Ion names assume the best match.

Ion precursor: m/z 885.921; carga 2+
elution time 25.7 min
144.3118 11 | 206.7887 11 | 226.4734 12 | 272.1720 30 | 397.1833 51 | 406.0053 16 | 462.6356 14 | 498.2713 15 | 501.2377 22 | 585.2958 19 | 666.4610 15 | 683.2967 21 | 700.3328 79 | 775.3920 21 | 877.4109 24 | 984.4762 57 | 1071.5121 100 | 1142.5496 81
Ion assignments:
- y_2, 272.1720
- y_4, 498.2713
- y_5, 585.2958
- y_9, 984.4762
- y_11, 1142.5496
- b_6, 700.3328
- b_10, 1071.5121
- y_6-NH3, 683.2967
- precursor-NH3(2+), 877.4109
Best hit: (+43.01)-VDTNRASVGQDSPEPR (fairly high)
Mods: carbamylation on the N-terminus
Share of listed intensity explained: 71%
Bonds covered: 7 of 15
Protein match: Plexin domain-containing protein 2 (PLXDC2, Q6UX71)
Protein positions: 75-90
Species: Homo sapiens
Observed mass: 1769.827 Da

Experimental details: This sample is of Homo sapiens origin. Fragmented by HCD.